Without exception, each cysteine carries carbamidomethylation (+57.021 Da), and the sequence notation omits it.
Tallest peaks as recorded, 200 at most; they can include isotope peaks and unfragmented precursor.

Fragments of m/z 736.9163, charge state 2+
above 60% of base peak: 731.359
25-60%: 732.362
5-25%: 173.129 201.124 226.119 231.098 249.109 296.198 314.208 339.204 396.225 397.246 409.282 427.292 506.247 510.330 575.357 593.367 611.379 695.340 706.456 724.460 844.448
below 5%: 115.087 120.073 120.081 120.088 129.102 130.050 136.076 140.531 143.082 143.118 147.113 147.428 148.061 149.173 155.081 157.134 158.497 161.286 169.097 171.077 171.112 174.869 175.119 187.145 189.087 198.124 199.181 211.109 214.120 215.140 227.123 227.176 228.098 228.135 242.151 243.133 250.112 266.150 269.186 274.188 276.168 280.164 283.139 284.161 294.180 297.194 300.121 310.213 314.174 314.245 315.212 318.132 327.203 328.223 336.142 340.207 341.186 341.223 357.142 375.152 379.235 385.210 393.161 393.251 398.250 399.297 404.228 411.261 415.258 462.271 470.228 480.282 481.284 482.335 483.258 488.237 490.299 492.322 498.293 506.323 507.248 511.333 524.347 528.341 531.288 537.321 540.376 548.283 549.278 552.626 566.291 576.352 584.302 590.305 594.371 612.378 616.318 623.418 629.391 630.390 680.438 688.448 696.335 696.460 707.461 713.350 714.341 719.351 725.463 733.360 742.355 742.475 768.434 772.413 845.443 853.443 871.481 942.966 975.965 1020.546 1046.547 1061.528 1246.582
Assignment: SLLLTTIPQIGSTE
Confidence: confident
Calculated mass: 1471.8134 Da
Organism: Homo sapiens
Precursor neutral mass: 1471.818 Da
Order not fixed by the main ion series: S1-L2, P8-Q9
Fragment assignments: 731.359 (y7), 732.362 (y7 13C), 314.208 (b3), 506.247 (y5), 510.330 (b5-H2O), 724.460 (b7-H2O), 611.379 (b6-H2O), 226.119 (PQ internal), 201.124 (b2), 339.204 (IPQ internal), 249.109 (y2), 427.292 (b4), 409.282 (b4-H2O), 231.098 (y2-H2O), 173.129 (a2), 844.448 (y8), 396.225 (PQIG internal), 296.198 (b3-H2O), 713.350 (y7-H2O), 725.463 (b7-H2O 13C), 148.061 (y1), 612.378 (b6-H2O 13C), 215.140 (LT internal), 507.248 (y5 13C), 511.333 (b5-H2O 13C), 528.341 (b5), 733.360 (y7 13C2), 742.475 (b7), 629.391 (b6), 483.258 (PQIGS internal), 310.213 (LLT-H2O internal), 199.181 (LL-CO internal), 227.176 (LL internal), 584.302 (PQIGST internal), 488.237 (y5-H2O), 399.297 (a4), 242.151 (QI internal), 315.212 (b3 13C), 630.390 (b6 13C), 328.223 (LLT internal), 375.152 (y4-H2O), 143.118 (IG-CO internal), 130.050 (y1-H2O), 393.161 (y4), 1046.547 (y10), 227.123 (PQ internal 13C), 336.142 (y3), 189.087 (ST internal), 340.207 (IPQ internal 13C), 318.132 (y3-H2O), 250.112 (y2 13C), 187.145 (LT-CO internal), 198.124 (PQ-CO internal), 171.077 (ST-H2O internal), 171.112 (IG internal)

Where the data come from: The analysed material came from Homo sapiens. Frag. method: HCD.